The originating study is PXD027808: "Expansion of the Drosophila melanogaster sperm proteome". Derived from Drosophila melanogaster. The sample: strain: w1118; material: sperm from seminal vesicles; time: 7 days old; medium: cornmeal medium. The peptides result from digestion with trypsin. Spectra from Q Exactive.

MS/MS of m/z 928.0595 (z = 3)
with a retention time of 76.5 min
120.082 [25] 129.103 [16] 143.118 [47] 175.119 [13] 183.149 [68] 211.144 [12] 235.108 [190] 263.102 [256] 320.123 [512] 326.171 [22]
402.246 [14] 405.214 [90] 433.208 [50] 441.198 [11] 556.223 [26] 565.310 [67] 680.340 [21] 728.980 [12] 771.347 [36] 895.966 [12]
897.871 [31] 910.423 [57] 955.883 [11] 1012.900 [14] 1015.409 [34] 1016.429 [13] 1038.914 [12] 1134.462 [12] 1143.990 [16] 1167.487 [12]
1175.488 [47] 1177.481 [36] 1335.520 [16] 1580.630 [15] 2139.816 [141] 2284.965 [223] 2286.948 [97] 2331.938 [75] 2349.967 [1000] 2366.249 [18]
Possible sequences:
* DFGIPIDDDSKEDYM(+15.99)DTEDYLNR (confidence 99%)
Modifications: oxidation on M15; Calculated mass: 2781.1600 Da; Mass error: -1.2 ppm; Backbone bonds with an ion: 11 of 22; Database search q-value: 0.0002
Peak assignments: 120.08: imm. F, 175.12: y1, 183.15: internal-IP-CO, 211.14: internal-IP, 235.11: a2, 263.10: b2, 320.12: b3, 326.17: internal-PID, 402.25: y3, 405.21: a4, 433.21: b4, 441.20: internal-PIDD, 556.22: internal-PIDDD, 565.31: y4, 680.34: y5, 897.87: y14++, 910.42: y7, 1012.90: y16++, 1175.49: y19++, 2139.82: y17, 2331.94: y19-H2O, 2349.97: y19